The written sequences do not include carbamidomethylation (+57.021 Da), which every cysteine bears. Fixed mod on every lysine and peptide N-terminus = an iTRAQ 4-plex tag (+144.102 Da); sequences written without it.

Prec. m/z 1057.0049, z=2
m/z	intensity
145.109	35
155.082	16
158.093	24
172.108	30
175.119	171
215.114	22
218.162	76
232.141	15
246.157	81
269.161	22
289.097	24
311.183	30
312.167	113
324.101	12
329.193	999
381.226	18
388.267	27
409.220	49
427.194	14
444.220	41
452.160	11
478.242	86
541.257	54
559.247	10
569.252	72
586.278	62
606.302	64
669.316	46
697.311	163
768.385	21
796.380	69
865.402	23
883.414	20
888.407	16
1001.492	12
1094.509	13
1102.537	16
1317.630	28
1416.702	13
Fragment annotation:
y1 +R 175.119
y2 +G 232.141
y3 +P 329.193
y4 +D 444.220
y5 +D 559.247
y8 +SLE 888.407
y9 +L 1001.492
y10 +T 1102.537
y12 +SQ 1317.630
y13 +V 1416.702
b1 +T 246.157
b2 +Y 409.220
b3 +C 569.252
b4 +Q 697.311
b5 +V 796.380
b6 +S 883.414
y1-NH3 158.093
y2-NH3 215.114
y3-H2O 311.183
y3-NH3 312.167
y4-NH3 427.194
b6-H2O 865.402
b8-H2O 1094.509
a1 218.162
a2 381.226
a3 541.257
a4 669.316
a5 768.385
int. PG 155.082
int. CQ 289.097
int. YC 324.101
int. YCQ 452.160
cleaved tag 145.109
Candidates:
  TYCQVSQTLSLEDDPGR, confident
PTMs: only the fixed ones | Formula: C85[13C]3H141N24[15N]O33S | Precursor error: +1.8 ppm | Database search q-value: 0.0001 | Protein: Testis-expressed protein 101 (Tex101, Q9JMI7) | Residues: 26-42 | Organism: Mus musculus | Specificity: one end was not made by the enzyme | Order taken from the database: S10-E12

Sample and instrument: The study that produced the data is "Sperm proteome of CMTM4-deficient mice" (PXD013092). Derived from Mus musculus. Sample conditions: material: sperm; itraq mix: Cmtm4 knockout and wild type. Protease: trypsin. The peptides were measured on Q Exactive.